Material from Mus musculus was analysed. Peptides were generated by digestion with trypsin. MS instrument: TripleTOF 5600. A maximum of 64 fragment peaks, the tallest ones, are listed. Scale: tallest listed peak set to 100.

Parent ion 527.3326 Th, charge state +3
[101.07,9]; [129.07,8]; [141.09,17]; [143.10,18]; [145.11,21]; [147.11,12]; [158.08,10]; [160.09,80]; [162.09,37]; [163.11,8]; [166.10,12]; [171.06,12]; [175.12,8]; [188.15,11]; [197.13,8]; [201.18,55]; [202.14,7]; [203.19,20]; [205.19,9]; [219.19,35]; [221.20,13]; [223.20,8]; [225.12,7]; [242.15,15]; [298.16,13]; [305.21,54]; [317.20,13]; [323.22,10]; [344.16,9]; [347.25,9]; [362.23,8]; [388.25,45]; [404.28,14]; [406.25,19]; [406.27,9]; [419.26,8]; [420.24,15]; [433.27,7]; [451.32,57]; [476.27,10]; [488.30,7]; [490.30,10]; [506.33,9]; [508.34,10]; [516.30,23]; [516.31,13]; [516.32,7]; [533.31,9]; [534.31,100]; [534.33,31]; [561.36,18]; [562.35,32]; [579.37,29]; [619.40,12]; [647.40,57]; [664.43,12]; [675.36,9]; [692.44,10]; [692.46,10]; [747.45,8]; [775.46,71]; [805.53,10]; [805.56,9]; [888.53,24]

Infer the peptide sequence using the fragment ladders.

The precursor's neutral mass is 1578.976 Da, given m/z 527.3326 and charge 3+.

y ladder, starting at 19.018 for water plus a proton, read from the C-terminus:
y1 451.32: +432.30 = K(+304.21)
y2 579.37: +128.05 = Q
y3 692.46: +113.09 = L/I
y4 805.56: +113.10 = L/I
Step from the last y ion to MH+: 774.42 = an unresolved gap

Reading from the N-terminal end, the b series starts at a proton (1.007):
b2 534.31: +533.30 = tentatively Q + T, after taking off the terminal +304.21, order unknown
b3 647.40: +113.09 = L/I
b4 775.46: +128.06 = Q
b5 888.53: +113.07 = L/I
Delta mass, final b ion to full peptide (MH+ minus water): 673.44 = an unresolved gap

Sequence with mass gaps: (533.30 Da)LQLLQK(+304.21). Leu and Ile weigh the same, so both are written L.

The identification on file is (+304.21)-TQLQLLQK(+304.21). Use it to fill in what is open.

Gap 533.30 -> (+304.21)-TQ (533.312)
Peptide mass: 1578.992 Da (calculated).

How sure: very high
Ion assignments: immonium Q at 101.07, intact tag at 305.21, y1 at 451.32, a2 at 506.33, b2-H2O at 516.31, b2 at 534.31, y2-H2O at 561.36, y2-NH3 at 562.35, y2 at 579.37, a3 at 619.40, b3 at 647.40, y3 at 692.46, b4 at 775.46, y4 at 805.56, b5 at 888.53